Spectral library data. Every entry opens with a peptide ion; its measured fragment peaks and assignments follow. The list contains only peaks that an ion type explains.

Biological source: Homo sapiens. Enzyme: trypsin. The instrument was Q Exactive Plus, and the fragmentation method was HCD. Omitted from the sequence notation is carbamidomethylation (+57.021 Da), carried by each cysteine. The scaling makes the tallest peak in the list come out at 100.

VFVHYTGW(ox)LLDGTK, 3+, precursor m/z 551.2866
110.071 | 79 [immonium H]; 120.081 | 67 [immonium F]; 129.102 | 39 [y1-H2O]; 130.086 | 24 [y1-NH3]; 136.076 | 21 [immonium Y]; 147.113 | 42 [y1]
159.092 | 21 [immonium W]; 199.180 | 100 [internal-LL-CO]; 219.149 | 54 [a2]; 227.175 | 88 [internal-LL]; 237.135 | 32 [internal-VH]; 247.144 | 22 [b2]
248.162 | 14 [y2]; 301.129 | 22 [internal-HY]; 305.181 | 81 [y3]; 346.208 | 20 [b3]; 384.203 | 27 [internal-FVH]; 415.723 | 12 [y7-H2O^2]
420.208 | 58 [y4]; 455.277 | 15 [a4]; 483.272 | 23 [b4]; 533.292 | 86 [y5]; 646.380 | 44 [y6]; 804.403 | 11 [b7]
Reliability: very likely, 90%